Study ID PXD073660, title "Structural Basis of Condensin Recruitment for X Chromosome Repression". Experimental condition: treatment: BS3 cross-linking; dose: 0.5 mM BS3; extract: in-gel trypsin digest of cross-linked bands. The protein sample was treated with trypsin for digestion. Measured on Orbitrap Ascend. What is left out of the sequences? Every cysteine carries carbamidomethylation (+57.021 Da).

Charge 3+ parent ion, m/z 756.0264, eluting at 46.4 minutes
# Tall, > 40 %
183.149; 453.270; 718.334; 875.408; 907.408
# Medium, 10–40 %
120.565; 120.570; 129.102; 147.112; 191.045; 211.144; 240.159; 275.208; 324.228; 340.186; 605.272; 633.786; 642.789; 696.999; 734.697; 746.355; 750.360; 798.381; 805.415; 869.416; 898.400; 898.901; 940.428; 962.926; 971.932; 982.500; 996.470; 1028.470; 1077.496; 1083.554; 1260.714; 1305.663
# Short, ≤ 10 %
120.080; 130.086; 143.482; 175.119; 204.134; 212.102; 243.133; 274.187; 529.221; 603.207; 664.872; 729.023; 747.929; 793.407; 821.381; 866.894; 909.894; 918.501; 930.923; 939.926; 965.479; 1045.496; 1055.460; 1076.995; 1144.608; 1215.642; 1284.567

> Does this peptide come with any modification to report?
Yes, the peptide carries oxidation on M8 and oxidation on M15.

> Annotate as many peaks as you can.
147.11: y1 +K | 275.21: y2 +K | 798.38: y6 | 869.42: y7 +A | 982.50: y8 +L | 1083.55: y9 +T | 907.41: y15++ | 971.93: y16++ +E | 1028.47: y17++ +I | 1077.00: y18++ +P | 718.33: y18+++ | 211.14: b2 +LP | 324.23: b3 +I | 453.27: b4 +E | 793.41: b7 +PNE | 1055.46: b9 +M[Oxidation]D | 1284.57: b11 +QT | 129.10: y1-H2O | 130.09: y1-NH3 | 805.42: y7-CH4SO | 918.50: y8-CH4SO | 965.48: y8-NH3 | 875.41: y15-CH4SO++ | 898.40: y15-H2O++ | 898.90: y15-NH3++ | 939.93: y16-CH4SO++ | 962.93: y16-H2O++ | 996.47: y17-CH4SO++ | 183.15: a2 | 734.70: precursor-CH4SO+++ | 750.36: precursor-NH3+++ | 212.10: internal PN | 243.13: internal IE | 340.19: internal PIE | 603.21: internal PNEM[Oxidation]D | 120.08: imm. F | 940.43: y16-CH4SO++ isotope | 1077.50: y18++ isotope

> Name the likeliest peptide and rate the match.
1. LPIEPNEM[Oxidation]DQTLANM[Oxidation]FDKK: 0.99